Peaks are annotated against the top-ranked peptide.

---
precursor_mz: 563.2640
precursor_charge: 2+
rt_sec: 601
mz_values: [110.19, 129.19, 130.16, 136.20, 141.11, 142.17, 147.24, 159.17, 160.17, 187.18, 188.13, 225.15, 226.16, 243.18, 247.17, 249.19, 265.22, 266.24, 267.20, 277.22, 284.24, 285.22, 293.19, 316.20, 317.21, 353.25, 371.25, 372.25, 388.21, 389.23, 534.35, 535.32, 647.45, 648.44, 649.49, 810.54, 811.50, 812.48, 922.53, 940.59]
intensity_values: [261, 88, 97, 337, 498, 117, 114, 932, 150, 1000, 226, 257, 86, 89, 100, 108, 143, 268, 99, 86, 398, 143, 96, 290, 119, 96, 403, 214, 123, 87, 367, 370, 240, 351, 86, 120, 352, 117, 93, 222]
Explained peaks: 147.24 (y1 +K) | 284.24 (y2 +H) | 371.25 (y3 +S) | 534.35 (y4 +Y) | 647.45 (y5 +L) | 810.54 (y6 +Y) | 187.18 (b2 +GE) | 316.20 (b3 +E) | 129.19 (y1-H2O) | 130.16 (y1-NH3) | 266.24 (y2-H2O) | 353.25 (y3-H2O) | 922.53 (y7-NH3) | 159.17 (a2) | 110.19 (immonium H) | 136.20 (immonium Y)
Putative peptide: GEEYLYSHK
Reliability: confident, 99%
Error: -0.3 ppm; Explained intensity: 55%; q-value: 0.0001; Taxon: Apis mellifera; Measured neutral mass: 1124.513 Da; Stretches of unproven order: G1-E2

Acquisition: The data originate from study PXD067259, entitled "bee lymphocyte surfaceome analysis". The sample material stems from Apis mellifera. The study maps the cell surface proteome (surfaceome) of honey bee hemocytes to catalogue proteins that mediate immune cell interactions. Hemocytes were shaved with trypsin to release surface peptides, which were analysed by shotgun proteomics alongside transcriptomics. Experimental condition: material: hemocytes; extract: cell-surface tryptic shaving peptides. Proteins were subjected to digestion with trypsin. Fragmentation by HCD; spectra measured on Orbitrap Exploris 240. Low-resolution MS/MS; allow 0.5 m/z on fragment masses.